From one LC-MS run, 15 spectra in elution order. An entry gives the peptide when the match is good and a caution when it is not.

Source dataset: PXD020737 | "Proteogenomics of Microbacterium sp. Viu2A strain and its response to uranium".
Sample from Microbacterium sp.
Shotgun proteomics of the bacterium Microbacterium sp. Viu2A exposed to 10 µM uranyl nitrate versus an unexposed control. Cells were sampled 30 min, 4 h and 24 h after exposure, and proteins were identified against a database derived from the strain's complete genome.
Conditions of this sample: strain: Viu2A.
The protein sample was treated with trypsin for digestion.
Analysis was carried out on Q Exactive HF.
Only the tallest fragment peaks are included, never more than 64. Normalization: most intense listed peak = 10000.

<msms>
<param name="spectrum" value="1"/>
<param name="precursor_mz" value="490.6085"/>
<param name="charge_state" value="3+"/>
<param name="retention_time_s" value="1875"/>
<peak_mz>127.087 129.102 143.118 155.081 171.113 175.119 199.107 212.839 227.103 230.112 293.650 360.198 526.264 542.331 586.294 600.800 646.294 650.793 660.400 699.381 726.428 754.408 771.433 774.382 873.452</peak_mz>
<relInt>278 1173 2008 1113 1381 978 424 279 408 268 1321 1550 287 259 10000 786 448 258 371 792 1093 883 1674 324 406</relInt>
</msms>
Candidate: KVTVNTQIPEQGR
Confidence: 90%
Other candidates: nothing close
Precursor error: +2.6 ppm
Bond coverage: 5 of 12
Identified fragments:
mz,ion
175.119,y1
199.107,internal PE-CO
227.103,internal PE
230.112,internal TQ
293.650,y5(2+)
360.198,y3
542.331,b5
586.294,y5
699.381,y6
754.408,b7-NH3
771.433,b7

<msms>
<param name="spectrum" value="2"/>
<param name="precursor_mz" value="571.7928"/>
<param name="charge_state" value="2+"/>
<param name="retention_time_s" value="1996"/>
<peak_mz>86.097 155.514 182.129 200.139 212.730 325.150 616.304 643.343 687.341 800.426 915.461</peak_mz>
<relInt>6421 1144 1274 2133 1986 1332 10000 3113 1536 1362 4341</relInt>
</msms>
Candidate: QVDLAPGESAR
Confidence: 90%
Other candidates: nothing close
Precursor error: -1.5 ppm
Bond coverage: 4 of 10
Identified fragments:
mz,ion
86.097,imm. L/I
200.139,a2
325.150,b3-H2O
616.304,y6
687.341,y7
800.426,y8
915.461,y9

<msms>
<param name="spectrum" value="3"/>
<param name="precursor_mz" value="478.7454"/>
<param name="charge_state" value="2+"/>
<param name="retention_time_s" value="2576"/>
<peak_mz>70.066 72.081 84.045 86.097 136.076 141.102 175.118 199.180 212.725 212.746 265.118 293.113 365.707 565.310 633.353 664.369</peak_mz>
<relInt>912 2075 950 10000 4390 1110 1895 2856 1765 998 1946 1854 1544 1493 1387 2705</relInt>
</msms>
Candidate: YEVGAVYR
Confidence: 90%
Other candidates: nothing close
Precursor error: -0.1 ppm
Bond coverage: 3 of 7
Identified fragments:
mz,ion
72.081,imm. V
84.045,imm. E-H2O
136.076,imm. Y
175.118,y1
265.118,a2
293.113,b2
565.310,y5
664.369,y6

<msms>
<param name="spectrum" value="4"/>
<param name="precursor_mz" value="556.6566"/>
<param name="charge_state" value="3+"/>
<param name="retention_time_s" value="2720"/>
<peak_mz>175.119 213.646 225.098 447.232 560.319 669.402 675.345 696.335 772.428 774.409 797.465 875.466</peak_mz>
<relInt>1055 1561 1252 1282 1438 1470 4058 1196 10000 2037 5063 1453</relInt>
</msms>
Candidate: VRLASAAQVPATQVTR
Confidence: 90%
Other candidates: nothing close
Precursor error: +0.1 ppm
Bond coverage: 4 of 15
Identified fragments:
mz,ion
175.119,y1
669.402,b7
772.428,y7
797.465,b8
Looks chimeric with: SHEIAGTPTVDINGTR/3 at m/z 556.62, with b2 225.098, y4 447.232, y5 560.319, y6 675.345, b7 696.335, y7 774.409

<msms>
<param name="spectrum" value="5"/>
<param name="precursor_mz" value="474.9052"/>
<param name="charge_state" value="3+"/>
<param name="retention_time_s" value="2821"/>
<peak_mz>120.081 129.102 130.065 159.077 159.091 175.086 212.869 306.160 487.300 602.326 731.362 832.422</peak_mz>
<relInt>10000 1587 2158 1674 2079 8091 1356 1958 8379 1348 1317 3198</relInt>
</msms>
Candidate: FWTGVTEDPKSR
Confidence: 90%
Other candidates: nothing close
Precursor error: -0.1 ppm
Bond coverage: 4 of 11
Identified fragments:
mz,ion
120.081,imm. F
159.077,internal TG
159.091,imm. W
306.160,a2
487.300,y4
602.326,y5
731.362,y6
832.422,y7

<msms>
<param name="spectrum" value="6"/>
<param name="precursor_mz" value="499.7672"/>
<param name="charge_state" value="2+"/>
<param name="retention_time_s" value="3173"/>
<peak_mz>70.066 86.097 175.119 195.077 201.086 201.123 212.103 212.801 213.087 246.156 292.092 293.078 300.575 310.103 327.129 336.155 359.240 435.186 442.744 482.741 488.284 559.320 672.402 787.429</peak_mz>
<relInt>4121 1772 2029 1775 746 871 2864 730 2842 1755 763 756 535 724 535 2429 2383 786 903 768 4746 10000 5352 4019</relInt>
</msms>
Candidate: NPDIAELAR
Confidence: 99%
Other candidates: nothing close
Precursor error: +0.6 ppm
Bond coverage: 8 of 8
Identified fragments:
mz,ion
70.066,imm. P
86.097,imm. L/I
175.119,y1
195.077,b2-NH3
201.086,internal AE
212.103,b2
213.087,internal PD
246.156,y2
310.103,b3-NH3
327.129,b3
359.240,y3
442.744,y8(2+)
488.284,y4
559.320,y5
672.402,y6
787.429,y7

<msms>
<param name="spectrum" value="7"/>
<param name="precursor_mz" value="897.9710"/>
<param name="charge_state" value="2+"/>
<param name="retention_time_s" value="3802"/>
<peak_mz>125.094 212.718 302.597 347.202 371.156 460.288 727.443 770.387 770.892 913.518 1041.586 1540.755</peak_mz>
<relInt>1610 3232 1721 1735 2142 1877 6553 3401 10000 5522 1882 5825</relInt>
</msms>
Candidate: AAIPGTDEQGQPAVLATR
Confidence: 60%
Other candidates: nothing close
Identified fragments:
mz,ion
347.202,y3
371.156,internal PGTD
460.288,y4
727.443,y7
770.387,y15(2+)

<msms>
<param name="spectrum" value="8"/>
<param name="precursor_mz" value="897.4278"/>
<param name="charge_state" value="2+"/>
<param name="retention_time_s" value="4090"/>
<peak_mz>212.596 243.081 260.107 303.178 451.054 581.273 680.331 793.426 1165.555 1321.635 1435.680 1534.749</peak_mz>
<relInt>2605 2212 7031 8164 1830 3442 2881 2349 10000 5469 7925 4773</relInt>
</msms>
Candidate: VC[Carbamidomethyl]VNGVDQEIVYDGAR
Confidence: 99%
Other candidates: nothing close
Precursor error: -0.2 ppm
Bond coverage: 8 of 15
Identified fragments:
mz,ion
260.107,b2
303.178,y3
581.273,y5
680.331,y6
793.426,y7
1165.555,y10
1321.635,y12
1435.680,y13
1534.749,y14

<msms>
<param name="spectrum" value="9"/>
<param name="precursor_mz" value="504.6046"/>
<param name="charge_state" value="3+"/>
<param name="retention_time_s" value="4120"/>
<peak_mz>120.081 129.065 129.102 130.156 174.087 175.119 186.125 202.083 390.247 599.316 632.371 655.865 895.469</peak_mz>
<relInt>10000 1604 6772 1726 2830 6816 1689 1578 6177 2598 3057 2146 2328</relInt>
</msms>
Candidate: NSLDRFFEISKR
Confidence: 90%
Other candidates: nothing close
Precursor error: +1.8 ppm
Bond coverage: 5 of 11
Identified fragments:
mz,ion
120.081,imm. F
174.087,a2
175.119,y1
202.083,b2
390.247,y3
599.316,y9(2+)
632.371,y5
655.865,y10(2+)

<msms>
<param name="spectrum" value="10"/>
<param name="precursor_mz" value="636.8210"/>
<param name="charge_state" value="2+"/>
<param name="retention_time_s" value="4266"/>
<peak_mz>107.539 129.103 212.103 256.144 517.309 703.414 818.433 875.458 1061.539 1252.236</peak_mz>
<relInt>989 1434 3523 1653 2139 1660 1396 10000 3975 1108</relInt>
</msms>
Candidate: GGPWGDSVAASLR
Confidence: 90%
Other candidates: nothing close
Precursor error: +1.3 ppm
Bond coverage: 5 of 12
Identified fragments:
mz,ion
212.103,b3
517.309,y5
703.414,y7
818.433,y8
875.458,y9
1061.539,y10

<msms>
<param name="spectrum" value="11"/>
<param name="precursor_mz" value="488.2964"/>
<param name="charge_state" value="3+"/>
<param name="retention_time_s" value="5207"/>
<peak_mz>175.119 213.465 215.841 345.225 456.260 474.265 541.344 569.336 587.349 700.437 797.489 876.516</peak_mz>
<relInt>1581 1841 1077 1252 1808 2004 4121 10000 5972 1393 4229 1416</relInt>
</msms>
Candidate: IRDALPPLLEAVR
Confidence: 99%
Other candidates: nothing close
Precursor error: +0.4 ppm
Bond coverage: 8 of 12
Identified fragments:
mz,ion
175.119,y1
345.225,y3
456.260,b4
474.265,y4
541.344,a5
569.336,b5
587.349,y5
700.437,y6
797.489,y7
876.516,b8

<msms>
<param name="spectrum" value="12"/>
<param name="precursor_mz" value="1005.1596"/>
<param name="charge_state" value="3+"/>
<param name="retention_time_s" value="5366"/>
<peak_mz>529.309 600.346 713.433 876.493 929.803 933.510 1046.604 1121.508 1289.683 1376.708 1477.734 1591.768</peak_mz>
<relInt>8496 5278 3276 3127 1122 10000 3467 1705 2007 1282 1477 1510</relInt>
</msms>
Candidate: AKAAYDDADTVMAVNTSGGEIGYLAPTVGR
Confidence: 90%
Other candidates: nothing close
Precursor error: +2.4 ppm
Bond coverage: 9 of 29
Identified fragments:
mz,ion
529.309,y5
600.346,y6
713.433,y7
876.493,y8
933.510,y9
1046.604,y10
1121.508,b11
1289.683,y13
1376.708,y14

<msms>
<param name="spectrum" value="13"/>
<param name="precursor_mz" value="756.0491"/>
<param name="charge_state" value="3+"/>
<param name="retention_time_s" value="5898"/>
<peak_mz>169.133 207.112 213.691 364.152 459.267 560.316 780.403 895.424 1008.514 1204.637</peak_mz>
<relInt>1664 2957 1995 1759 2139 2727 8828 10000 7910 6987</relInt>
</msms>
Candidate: AYELSLGGAEAPVIDGYTGVQR
Confidence: 90%
Other candidates: nothing close
Precursor error: -1.0 ppm
Bond coverage: 7 of 21
Identified fragments:
mz,ion
207.112,a2
364.152,b3
459.267,y4
560.316,y5
780.403,y7
895.424,y8
1008.514,y9
1204.637,y11

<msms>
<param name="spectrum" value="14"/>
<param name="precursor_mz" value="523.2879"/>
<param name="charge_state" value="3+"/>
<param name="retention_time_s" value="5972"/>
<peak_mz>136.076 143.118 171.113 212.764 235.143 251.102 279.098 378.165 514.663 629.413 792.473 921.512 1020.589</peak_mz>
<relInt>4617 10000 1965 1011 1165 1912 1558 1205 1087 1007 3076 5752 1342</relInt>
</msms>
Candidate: GLVDYVEYLNKVR
Confidence: 90%
Other candidates: nothing close
Precursor error: +0.8 ppm
Bond coverage: 5 of 12
Identified fragments:
mz,ion
136.076,imm. Y
143.118,a2
171.113,b2
251.102,internal DY-CO
279.098,internal DY
378.165,internal VDY
629.413,y5
792.473,y6
921.512,y7
1020.589,y8

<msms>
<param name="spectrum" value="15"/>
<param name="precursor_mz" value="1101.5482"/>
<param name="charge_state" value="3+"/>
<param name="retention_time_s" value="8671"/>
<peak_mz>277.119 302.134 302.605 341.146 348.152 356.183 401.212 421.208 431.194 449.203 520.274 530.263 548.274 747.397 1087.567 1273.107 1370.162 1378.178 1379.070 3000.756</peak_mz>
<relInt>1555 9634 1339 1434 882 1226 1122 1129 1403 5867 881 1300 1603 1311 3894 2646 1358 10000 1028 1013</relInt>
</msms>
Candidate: TAEFVPLPENPAAFVSGMLEDLRNNQGTER
Confidence: 60%
Other candidates: nothing close
Identified fragments:
mz,ion
277.119,internal EF
302.134,b3
341.146,internal PEN
421.208,a4
431.194,b4-H2O
449.203,b4
520.274,a5
530.263,b5-H2O
548.274,b5
1087.567,y9
1273.107,y23(2+)
1378.178,y25(2+)